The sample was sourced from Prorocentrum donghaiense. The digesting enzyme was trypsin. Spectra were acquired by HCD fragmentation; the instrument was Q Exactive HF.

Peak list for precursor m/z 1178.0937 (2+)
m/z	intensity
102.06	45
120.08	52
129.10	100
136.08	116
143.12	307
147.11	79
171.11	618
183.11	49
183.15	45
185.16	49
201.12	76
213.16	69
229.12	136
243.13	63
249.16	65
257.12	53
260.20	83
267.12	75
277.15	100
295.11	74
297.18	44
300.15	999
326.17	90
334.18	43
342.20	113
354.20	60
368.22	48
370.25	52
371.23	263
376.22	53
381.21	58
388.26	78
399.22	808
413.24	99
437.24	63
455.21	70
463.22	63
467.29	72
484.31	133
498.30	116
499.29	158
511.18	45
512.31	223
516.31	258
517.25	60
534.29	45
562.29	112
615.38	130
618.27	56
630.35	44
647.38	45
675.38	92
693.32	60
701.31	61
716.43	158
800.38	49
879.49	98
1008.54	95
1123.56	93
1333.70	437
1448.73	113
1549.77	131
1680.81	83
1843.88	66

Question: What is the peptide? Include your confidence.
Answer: GLEVLYMTDPIDEYTVQQLK
Posterior probability: 99%
Alternative assignments: none in contention

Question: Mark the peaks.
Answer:
- imm(E), 102.06
- y1-H2O, 129.10
- imm(Y), 136.08
- a2, 143.12
- y1, 147.11
- b2, 171.11
- internal TV-H2O, 183.11
- internal VL-CO, 185.16
- internal TV, 201.12
- internal VL, 213.16
- internal EV, 229.12
- internal LE, 243.13
- internal LY-CO, 249.16
- internal QQ, 257.12
- y2, 260.20
- internal YM-CO, 267.12
- internal LY, 277.15
- internal YM, 295.11
- b3, 300.15
- internal DPI, 326.17
- internal LEV, 342.20
- y3-NH3, 371.23
- internal VLY, 376.22
- b4-H2O, 381.21
- y3, 388.26
- b4, 399.22
- internal PIDE, 455.21
- a5, 484.31
- y4-H2O, 498.30
- y4-NH3, 499.29
- internal YMTD, 511.18
- b5, 512.31
- y4, 516.31
- y5, 615.38
- internal PIDEY, 618.27
- a6, 647.38
- b6, 675.38
- y6, 716.43
- y7, 879.49
- y8, 1008.54
- y9, 1123.56
- y11, 1333.70
- y12, 1448.73
- y13, 1549.77
- y14, 1680.81
- y15, 1843.88

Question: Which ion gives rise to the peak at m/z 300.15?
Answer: Identity of m/z 300.15: b3 - the first 3 residues (GLE), charge 1+.

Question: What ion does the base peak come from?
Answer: At m/z 300.15: b3, corresponding to the first 3 residues (GLE), charge 1+.